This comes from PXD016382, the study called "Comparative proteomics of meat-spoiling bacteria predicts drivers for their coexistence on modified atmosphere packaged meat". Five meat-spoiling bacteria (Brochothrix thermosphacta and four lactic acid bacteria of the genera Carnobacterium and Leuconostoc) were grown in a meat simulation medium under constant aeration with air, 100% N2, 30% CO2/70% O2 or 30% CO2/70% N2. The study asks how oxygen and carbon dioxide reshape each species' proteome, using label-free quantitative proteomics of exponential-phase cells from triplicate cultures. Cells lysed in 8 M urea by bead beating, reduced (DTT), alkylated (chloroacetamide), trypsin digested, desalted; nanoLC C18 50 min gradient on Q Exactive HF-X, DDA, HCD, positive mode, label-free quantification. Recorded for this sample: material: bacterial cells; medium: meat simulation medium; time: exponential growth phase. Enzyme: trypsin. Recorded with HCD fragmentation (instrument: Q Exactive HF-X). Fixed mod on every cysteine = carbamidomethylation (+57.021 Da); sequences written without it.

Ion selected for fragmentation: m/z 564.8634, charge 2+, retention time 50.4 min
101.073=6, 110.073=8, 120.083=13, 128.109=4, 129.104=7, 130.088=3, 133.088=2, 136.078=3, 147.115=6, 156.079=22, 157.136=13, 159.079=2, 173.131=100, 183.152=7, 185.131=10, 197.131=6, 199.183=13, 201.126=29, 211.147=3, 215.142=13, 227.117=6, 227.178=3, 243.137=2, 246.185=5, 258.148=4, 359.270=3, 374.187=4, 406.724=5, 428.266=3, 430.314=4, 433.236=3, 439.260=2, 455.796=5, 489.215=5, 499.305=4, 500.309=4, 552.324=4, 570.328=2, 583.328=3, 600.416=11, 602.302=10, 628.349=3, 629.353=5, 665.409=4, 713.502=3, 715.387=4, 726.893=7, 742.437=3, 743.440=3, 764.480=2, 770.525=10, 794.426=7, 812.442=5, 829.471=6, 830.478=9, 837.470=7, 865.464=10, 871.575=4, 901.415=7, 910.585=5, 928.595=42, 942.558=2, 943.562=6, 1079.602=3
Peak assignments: y1 = 147.115; y2 = 246.185; y3 = 359.270; y6 = 600.416; y7 = 713.502; y8 = 770.525; y9 = 871.575; y10 = 928.595; b2 = 201.126; b3 = 258.148; y1-H2O = 129.104; y1-NH3 = 130.088; y10-H2O = 910.585; y10-H2O(2+) = 455.796; a2 = 173.131; int LA-CO = 157.136; int GT = 159.079; int LA = 185.131
Peptide matches:
* TVGTGIGLAIVK 0.99
Chemical formula: C51H93N13O15; Calculated mass: 1127.6914 Da; Precursor mass error: +18.4 ppm; Matched intensity: 51%; Bonds covered: 8 of 11